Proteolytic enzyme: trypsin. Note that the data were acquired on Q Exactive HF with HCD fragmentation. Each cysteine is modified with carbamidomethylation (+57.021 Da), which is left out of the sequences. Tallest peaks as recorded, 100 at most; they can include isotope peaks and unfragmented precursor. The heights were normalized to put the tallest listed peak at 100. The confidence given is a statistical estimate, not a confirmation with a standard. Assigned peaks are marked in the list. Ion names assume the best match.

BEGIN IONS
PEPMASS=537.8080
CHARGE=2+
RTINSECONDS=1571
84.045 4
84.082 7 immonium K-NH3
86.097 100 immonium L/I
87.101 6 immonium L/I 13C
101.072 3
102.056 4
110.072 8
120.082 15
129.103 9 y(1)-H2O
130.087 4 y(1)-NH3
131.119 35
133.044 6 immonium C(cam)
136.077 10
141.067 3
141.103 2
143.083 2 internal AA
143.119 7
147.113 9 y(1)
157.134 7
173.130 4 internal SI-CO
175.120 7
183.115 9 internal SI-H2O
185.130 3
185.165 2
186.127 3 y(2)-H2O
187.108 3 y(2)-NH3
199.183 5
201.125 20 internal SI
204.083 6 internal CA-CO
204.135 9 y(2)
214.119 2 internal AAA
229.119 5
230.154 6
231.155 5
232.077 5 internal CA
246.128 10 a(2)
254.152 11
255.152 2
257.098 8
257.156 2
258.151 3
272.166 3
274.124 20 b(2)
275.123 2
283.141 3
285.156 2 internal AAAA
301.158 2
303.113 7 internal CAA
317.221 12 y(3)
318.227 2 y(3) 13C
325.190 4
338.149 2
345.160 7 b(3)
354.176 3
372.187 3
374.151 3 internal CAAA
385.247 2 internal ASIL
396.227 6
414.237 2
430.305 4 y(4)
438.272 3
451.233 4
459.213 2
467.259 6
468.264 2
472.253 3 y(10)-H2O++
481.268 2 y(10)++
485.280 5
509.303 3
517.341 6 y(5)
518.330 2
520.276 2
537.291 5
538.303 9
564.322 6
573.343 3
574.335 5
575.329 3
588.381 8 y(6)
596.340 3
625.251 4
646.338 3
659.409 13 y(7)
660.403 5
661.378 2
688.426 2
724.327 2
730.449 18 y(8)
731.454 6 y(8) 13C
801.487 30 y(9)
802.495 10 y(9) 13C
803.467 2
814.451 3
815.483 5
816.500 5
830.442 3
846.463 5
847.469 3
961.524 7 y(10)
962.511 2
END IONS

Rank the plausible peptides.
LCAAAASILGK
ID confidence: 0.99